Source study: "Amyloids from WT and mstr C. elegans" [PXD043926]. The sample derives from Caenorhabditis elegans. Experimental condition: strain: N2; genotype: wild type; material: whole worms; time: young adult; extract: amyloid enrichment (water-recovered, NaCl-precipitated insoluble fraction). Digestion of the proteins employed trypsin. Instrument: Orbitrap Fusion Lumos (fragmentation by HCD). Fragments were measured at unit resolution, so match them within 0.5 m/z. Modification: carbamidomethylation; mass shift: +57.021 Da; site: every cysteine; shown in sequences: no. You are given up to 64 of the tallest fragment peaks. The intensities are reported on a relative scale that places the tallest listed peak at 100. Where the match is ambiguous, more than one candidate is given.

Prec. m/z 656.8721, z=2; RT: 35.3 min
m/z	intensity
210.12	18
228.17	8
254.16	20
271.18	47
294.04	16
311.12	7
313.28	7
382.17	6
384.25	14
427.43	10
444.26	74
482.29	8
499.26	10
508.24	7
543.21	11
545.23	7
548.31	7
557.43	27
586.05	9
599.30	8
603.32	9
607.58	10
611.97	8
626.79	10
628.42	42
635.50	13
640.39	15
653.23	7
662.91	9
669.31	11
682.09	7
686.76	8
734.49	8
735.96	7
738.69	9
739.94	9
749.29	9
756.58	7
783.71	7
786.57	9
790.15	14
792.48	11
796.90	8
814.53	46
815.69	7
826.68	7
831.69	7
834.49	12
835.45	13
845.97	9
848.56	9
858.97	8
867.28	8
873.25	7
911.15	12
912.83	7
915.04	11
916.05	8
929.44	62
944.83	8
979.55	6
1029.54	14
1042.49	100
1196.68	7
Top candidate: VK[Carbamyl]LDWALPTAR [90%]
Modifications: carbamylation on K2 | Monoisotopic mass: 1311.7299 Da | Precursor mass error: -0.2 ppm | Bond coverage: 7 of 10 | Protein's organism: Caenorhabditis elegans | Precursor neutral mass: 1311.730 Da | Residues the ladder does not order: P8-R11
Peak annotations: 444.26 [y4]; 557.43 [y5]; 628.42 [y6]; 814.53 [y7]; 929.44 [y8]; 1042.49 [y9]; 607.58 [y10(2+)]; 271.18 [b2]; 384.25 [b3]; 499.26 [b4]; 756.58 [b6]; 228.17 [y2-H2O]; 1196.68 [y10-NH3]; 254.16 [b2-NH3]; 482.29 [b4-NH3]; 815.69 [y7 iso1]